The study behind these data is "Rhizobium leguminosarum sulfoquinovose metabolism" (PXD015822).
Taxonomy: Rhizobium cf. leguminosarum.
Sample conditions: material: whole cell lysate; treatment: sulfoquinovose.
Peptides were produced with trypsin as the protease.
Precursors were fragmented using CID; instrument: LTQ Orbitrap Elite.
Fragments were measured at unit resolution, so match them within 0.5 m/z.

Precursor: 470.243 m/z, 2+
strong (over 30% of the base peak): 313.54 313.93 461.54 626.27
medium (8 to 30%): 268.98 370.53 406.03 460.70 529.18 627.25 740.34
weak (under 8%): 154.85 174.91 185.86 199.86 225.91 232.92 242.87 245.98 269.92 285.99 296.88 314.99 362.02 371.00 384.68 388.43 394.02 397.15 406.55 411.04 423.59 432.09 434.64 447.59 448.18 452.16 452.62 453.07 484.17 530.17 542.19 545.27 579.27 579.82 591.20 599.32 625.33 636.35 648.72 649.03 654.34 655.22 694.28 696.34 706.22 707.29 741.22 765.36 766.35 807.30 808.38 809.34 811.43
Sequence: AGANPPWAR
Match confidence: very strong
Molecular formula: C42H62N14O11; Calculated mass: 938.4722 Da; Bond coverage: 6 of 8; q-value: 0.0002; Neutral mass: 938.471 Da; Stretches of unproven order: A1-G2, P6-W7
Fragment ions: 174.91 -> y1, 245.98 -> y2, 529.18 -> y4, 626.27 -> y5, 313.54 -> y5 2+, 740.34 -> y6, 370.53 -> y6 2+, 406.03 -> y7 2+, 199.86 -> b3, 411.04 -> b5, 694.28 -> b7, 765.36 -> b8, 394.02 -> b5-NH3, 461.54 -> parent-H2O 2+, 530.17 -> y4 iso1, 627.25 -> y5 iso1, 741.22 -> y6 iso1, 766.35 -> b8 iso1